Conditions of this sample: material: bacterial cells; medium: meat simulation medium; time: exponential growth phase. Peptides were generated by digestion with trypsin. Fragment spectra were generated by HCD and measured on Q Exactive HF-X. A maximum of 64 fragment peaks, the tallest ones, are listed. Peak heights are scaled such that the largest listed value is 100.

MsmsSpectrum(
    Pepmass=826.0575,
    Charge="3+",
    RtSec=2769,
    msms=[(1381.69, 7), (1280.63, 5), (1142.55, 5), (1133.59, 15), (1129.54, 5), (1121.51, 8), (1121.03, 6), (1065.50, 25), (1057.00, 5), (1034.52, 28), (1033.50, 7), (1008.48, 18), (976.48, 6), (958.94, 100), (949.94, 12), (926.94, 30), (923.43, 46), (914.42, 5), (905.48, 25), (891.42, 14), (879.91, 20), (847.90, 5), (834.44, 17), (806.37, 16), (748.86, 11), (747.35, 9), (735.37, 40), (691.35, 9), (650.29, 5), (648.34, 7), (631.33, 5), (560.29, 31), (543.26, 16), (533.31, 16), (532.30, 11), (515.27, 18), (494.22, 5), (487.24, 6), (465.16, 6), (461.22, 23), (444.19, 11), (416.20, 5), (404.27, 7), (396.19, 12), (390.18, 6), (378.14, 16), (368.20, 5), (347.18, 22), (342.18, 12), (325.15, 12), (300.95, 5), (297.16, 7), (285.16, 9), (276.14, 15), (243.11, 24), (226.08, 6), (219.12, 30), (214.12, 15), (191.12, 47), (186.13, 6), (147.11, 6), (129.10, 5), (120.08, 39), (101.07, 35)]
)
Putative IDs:
1. AFQNVASFDDTM[+15.9949]VEAVSDETRK (confidence 99%)
Mass error: +11.4 ppm | Explained intensity: 88% | Cleavages seen: 18 of 21 | From protein: Universal stress protein (KII88_08655, A0AB35G1F1) | Neutral mass: 2475.151 Da | Residues the ladder does not order: A1-F2, E19-R21
Fragment assignments:
y17++	958.94
a2	191.12
y16++	923.43
y6	735.37
imm(F)	120.08
imm(Q)	101.07
b5	560.29
y17-CH4SO++	926.94
b2	219.12
y9	1034.52
y8	905.48
y19++	1065.50
int QN	243.11
b4	461.22
b3	347.18
y15++	879.91
y18++	1008.48
y7	834.44
y14++	806.37
b5-NH3	543.26
int FDD	378.14
y4	533.31
y10	1133.59
int NV	214.12
int FQ	276.14
y16-CH4SO++	891.42
y17-H2O++	949.94
int QNV	342.18
y13++	748.86
b4-NH3	444.19
a5	532.30
y12++	691.35
int NVA	285.16
y19-CH4SO++	1033.50
y5	648.34
y12	1381.69
int NV-CO	186.13
int FQN	390.18
y1	147.11
y18-CH4SO++	976.48
y20-NH3++	1121.03
y19-NH3++	1057.00
b6	631.33
y1-H2O	129.10
y11	1280.63
y20++	1129.54
y16-H2O++	914.42